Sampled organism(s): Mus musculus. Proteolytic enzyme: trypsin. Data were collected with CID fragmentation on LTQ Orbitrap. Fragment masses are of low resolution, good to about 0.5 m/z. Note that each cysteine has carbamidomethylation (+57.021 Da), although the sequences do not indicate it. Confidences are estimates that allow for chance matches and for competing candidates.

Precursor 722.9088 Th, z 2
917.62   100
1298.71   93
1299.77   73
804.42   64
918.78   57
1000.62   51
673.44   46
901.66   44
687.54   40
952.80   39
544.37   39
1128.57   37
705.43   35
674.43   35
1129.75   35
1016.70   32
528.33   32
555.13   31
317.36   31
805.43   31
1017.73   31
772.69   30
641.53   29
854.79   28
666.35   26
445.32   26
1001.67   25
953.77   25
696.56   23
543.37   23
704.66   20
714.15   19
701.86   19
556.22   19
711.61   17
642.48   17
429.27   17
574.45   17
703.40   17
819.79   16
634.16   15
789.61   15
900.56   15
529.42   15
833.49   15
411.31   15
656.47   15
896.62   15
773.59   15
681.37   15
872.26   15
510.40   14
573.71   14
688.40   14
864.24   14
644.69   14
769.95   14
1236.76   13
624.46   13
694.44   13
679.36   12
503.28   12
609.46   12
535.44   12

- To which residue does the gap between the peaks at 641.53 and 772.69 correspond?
  The gap amounts to 131.16; the matching residue is methionine (M) at residue mass 131.04.

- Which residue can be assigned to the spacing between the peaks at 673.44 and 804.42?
  Spacing 130.98 -> methionine (M), residue mass 131.04.

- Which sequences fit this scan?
  SLEVVIMEVQGLK
Confidence in the match: high

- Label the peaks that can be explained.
  317.36 -> y3 | 445.32 -> y4 | 544.37 -> y5 | 673.44 -> y6 | 804.42 -> y7 | 917.62 -> y8 | 1016.70 -> y9 | 429.27 -> b4 | 528.33 -> b5 | 641.53 -> b6 | 772.69 -> b7 | 901.66 -> b8 | 1000.62 -> b9 | 1128.57 -> b10 | 1298.71 -> b12 | 656.47 -> y6-NH3 | 900.56 -> y8-NH3 | 411.31 -> b4-H2O | 510.40 -> b5-H2O | 714.15 -> prec-H2O++ | 773.59 -> b7 isotope | 805.43 -> y7 isotope | 918.78 -> y8 isotope | 1001.67 -> b9 isotope | 1299.77 -> b12 isotope

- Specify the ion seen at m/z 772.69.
  At m/z 772.69 the ion is b7, which denotes the first 7 residues (SLEVVIM), charge 1+.

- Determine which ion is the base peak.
  Identity of m/z 917.62: y8 - the last 8 residues (IMEVQGLK), charge 1+.

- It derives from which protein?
  Calcium-dependent secretion activator 1 (Cadps, Q80TJ1), residues 397 to 409.

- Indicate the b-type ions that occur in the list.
  b4, b5, b6, b7, b8, b9, b10 and b12.